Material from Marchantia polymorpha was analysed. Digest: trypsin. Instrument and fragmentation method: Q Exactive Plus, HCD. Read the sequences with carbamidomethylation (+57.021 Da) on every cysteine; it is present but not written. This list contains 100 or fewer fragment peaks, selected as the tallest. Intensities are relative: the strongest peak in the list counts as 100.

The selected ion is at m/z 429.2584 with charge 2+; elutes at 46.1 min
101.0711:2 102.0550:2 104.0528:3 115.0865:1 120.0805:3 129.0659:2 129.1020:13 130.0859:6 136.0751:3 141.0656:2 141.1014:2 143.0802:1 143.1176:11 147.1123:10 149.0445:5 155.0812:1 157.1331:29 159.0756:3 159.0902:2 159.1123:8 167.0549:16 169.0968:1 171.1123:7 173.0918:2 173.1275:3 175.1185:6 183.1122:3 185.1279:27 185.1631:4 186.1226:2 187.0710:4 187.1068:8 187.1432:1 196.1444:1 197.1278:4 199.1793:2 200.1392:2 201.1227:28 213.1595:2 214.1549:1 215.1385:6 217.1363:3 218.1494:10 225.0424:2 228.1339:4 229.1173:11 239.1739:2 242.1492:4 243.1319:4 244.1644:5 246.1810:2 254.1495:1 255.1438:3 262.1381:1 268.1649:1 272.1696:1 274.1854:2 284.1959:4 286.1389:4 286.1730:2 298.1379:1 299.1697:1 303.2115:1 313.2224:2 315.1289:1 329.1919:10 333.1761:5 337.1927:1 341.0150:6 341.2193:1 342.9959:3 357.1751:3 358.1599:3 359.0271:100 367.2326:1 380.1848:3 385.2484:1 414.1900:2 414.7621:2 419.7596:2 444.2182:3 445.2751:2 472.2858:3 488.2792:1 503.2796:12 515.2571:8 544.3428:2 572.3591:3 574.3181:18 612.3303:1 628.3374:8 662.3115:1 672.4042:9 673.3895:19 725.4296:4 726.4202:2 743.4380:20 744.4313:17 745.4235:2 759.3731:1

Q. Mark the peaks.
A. y1 +K at 147.1123 | y2 +A at 218.1494 | y3 +D at 333.1761 | y5 +GI at 503.2796 | y6 +A at 574.3181 | y7 +V at 673.3895 | y7²⁺ at 337.1927 | b2 +LA at 185.1279 | b3 +V at 284.1959 | y1-H2O at 129.1020 | y1-NH3 at 130.0859 | y2-H2O at 200.1392 | y2-NH3 at 201.1227 | a2 at 157.1331 | int. VAG at 228.1339 | int. AVA at 242.1492 | int. GID at 286.1389 | int. AVAG at 299.1697 | int. VAGI at 341.2193 | int. AGID at 357.1751

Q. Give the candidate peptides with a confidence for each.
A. LAVAGIDAK (prob. 99%)

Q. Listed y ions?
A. y1, y2, y3, y5, y6 and y7.